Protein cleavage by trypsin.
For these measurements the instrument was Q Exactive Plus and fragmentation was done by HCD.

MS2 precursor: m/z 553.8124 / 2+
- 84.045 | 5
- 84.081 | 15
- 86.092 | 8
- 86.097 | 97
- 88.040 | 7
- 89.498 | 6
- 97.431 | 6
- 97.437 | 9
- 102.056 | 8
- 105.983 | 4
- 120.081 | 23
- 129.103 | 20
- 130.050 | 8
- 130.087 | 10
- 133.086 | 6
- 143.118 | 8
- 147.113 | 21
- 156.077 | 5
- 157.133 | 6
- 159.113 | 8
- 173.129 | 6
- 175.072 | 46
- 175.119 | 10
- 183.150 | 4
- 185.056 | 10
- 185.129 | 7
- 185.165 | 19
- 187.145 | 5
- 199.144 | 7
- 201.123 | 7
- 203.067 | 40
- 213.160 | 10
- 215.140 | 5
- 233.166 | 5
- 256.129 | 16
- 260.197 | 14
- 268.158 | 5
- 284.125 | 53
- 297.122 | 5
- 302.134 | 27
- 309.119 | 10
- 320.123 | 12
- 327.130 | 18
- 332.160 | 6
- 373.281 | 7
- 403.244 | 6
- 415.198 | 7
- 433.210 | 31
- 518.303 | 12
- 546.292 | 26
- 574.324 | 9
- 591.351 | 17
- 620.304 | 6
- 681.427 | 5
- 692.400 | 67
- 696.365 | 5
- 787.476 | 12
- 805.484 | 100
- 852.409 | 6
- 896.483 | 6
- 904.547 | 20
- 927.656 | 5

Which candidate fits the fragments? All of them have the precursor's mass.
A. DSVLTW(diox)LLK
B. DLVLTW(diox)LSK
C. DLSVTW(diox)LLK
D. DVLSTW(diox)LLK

Result: A, DSVLTW(diox)LLK. b and y ions with a match: 10 for A, 1 for B, 5 for C and 5 for D.

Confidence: probable, 90%
Interpreted peaks: y6 at 805.484; imm(L/I) at 86.097; y5 at 692.400; b3-H2O at 284.125; a2 at 175.072; b2 at 203.067; internal LTW(diox) at 433.210; b3 at 302.134; internal LTW(diox)L at 546.292; y1 at 147.113; y1-H2O at 129.103; y7 at 904.547; internal VL-CO at 185.165; y4 at 591.351; imm(K-NH3) at 84.081; y2 at 260.197; y6-H2O at 787.476; internal TW(diox) at 320.123; internal VL at 213.160; y1-NH3 at 130.087; b2-H2O at 185.056; y4-NH3 at 574.324; a1 at 88.040; internal LTW(diox)-H2O at 415.198; y3 at 373.281; internal W(diox)L at 332.160; y6^2 at 403.244; internal LT at 215.140; internal LT-CO at 187.145